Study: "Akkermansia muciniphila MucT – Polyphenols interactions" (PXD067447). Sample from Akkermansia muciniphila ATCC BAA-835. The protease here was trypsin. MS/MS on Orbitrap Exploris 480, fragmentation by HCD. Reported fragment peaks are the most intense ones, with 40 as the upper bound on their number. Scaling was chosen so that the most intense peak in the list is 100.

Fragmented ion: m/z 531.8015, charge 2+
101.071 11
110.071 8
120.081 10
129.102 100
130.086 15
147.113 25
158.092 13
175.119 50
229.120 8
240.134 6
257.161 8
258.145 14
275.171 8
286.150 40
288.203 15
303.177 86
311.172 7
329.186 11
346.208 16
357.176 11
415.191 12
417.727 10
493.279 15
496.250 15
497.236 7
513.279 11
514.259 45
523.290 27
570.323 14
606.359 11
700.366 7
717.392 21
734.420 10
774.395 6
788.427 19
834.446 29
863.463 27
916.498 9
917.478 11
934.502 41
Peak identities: 147.113 is y1, 275.171 is y2, 346.208 is y3, 493.279 is y4, 606.359 is y5, 734.420 is y6, 863.463 is y7, 934.502 is y8, 329.186 is b3, 229.120 is b4(2+), 570.323 is b5, 717.392 is b6, 788.427 is b7, 916.498 is b8, 129.102 is y1-18, 130.086 is y1-17, 257.161 is y2-18, 258.145 is y2-17, 917.478 is y8-17, 311.172 is b3-18, 700.366 is b6-17, 523.290 is prec-17(2+), 101.071 is imm Q, 120.081 is imm F
Best candidate: KAEQLFAQK 99%
Formula: C48H79N13O14 | Explained intensity: 55% | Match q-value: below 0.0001 | Protein match: TPR repeat-containing protein (Amuc_0316, B2UMV2) | Protein positions: 53-61 | Residues the ladder does not order: none